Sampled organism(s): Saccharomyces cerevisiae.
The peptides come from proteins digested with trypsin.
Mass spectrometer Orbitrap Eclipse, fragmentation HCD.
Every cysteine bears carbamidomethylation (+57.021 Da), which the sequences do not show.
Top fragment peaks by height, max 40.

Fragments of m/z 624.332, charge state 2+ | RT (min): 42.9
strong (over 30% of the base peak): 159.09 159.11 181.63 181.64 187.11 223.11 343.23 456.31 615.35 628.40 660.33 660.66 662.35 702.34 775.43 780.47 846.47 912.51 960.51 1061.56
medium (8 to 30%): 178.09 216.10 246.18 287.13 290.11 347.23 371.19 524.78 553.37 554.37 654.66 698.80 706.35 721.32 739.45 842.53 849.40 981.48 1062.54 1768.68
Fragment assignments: y9 1061.56, a2 159.11, y5 662.35, y7 846.47, y6 775.43, b2 187.11, y8 960.51, Imm-W 159.09, TNA internal 287.13, y3 347.23
Interpretation: SVTNAIWEISK (prob. 99%)
Mods: none; Chemical formula: C56H90N14O18; Organism: Saccharomyces cerevisiae; Termini: one end was not made by the enzyme; Order taken from the database: S1-V2, W7-E8, I9-K11